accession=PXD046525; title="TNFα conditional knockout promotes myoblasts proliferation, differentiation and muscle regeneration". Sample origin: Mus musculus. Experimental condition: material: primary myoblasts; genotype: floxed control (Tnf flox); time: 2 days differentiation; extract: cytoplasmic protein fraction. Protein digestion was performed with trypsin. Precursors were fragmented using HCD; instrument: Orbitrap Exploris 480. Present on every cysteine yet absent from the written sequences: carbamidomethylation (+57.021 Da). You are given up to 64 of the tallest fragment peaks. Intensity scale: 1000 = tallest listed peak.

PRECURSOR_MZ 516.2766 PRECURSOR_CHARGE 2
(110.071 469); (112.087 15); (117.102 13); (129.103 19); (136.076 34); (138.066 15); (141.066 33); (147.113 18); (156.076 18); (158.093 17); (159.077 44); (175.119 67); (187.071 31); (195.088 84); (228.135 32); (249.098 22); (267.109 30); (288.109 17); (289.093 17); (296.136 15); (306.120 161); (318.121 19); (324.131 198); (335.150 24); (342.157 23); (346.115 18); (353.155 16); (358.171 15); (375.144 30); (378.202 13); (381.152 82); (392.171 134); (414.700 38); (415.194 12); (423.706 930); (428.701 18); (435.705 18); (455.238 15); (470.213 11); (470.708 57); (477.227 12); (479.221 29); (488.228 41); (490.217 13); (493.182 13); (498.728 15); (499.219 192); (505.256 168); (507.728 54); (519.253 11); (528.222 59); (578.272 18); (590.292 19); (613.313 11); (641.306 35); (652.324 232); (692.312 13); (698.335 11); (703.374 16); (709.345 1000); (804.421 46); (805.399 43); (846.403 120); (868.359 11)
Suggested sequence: AALRDLGCR (confidence 75%)
Assigned peaks:
  112.087 imm(R-NH3)
  158.093 y1-NH3
  175.119 y1
  318.121 y2-NH3
  335.150 y2
  375.144 y3-NH3
  392.171 y3
  488.228 y4-NH3
  505.256 y4